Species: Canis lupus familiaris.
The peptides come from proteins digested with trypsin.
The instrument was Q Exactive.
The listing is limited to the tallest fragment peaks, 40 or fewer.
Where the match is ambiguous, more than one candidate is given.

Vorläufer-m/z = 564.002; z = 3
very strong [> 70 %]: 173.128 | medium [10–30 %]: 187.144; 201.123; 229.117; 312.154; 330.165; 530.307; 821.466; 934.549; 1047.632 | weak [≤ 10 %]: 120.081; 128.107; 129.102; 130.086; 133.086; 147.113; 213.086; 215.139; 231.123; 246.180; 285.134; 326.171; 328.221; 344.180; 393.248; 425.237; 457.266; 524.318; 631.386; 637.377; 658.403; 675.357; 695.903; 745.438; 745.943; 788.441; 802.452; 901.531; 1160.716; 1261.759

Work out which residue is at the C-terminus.
Lysine (K).

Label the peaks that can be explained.
* 147.113 = y1 +K
* 246.180 = y2 +V
* 393.248 = y3 +F
* 530.307 = y4 +H
* 658.403 = y5 +K
* 821.466 = y6 +Y
* 934.549 = y7 +I
* 1047.632 = y8 +L
* 524.318 = y8(2+)
* 1160.716 = y9 +I
* 1261.759 = y10 +T
* 631.386 = y10(2+)
* 695.903 = y11(2+) +E
* 745.438 = y12(2+) +V
* 201.123 = b2 +SI
* 129.102 = y1-18
* 130.086 = y1-17
* 173.128 = a2
* 187.144 = int. TI-28
* 215.139 = int. TI
* 229.117 = int. VE
* 285.134 = int. HF
* 312.154 = int. VET-18
* 326.171 = int. ETI-18
* 328.221 = int. TIL
* 330.165 = int. VET
* 344.180 = int. ETI
* 457.266 = int. ETIL
* 120.081 = imm(F)
* 745.943 = y12(2+) iso1

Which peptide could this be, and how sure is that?
SIVETILIYKHFVK 99%

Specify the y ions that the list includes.
y1, y2, y3, y4, y5, y6, y7, y8, y9, y10, y11 and y12.

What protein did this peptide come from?
mitogen-activated protein kinase kinase kinase (MAP3K5, A0A8C0M897), residues 505 to 518.

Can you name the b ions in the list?
b2.

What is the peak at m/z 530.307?
m/z 530.307 is y4: the last 4 residues (HFVK), charge 1+.